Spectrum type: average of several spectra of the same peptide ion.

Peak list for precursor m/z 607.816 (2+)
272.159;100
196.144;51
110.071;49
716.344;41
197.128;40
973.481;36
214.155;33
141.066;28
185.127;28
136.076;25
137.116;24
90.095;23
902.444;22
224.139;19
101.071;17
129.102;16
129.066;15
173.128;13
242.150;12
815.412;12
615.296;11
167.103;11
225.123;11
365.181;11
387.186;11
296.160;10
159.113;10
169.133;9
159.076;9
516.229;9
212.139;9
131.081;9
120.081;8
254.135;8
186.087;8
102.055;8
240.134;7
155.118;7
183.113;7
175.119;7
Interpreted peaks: 185.127 (y1 +R[+10.0083]), 272.159 (y2 +S), 387.186 (y3 +D), 516.229 (y4 +E), 615.296 (y5 +V), 716.344 (y6 +T), 815.412 (y7 +V), 902.444 (y8 +S), 973.481 (y9 +A), 242.150 (b2 +QL), 224.139 (b2-18), 225.123 (b2-17), 296.160 (b3-17), 101.071 (a1), 214.155 (a2), 131.081 (int AS-28), 141.066 (int AS-18), 159.076 (int AS), 102.055 (Imm-E)
Possible identities:
1. QLASVTVEDSR[+10.0083] (confidence 99%)
Formula: C43[13C]6H85N11[15N]4O20
Protein match: Ribosome-recycling factor (frr, P0A805)
Species: Escherichia coli
Order taken from the database: Q1-L2

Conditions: The sample originates from Escherichia coli. Fragmentation method: HCD.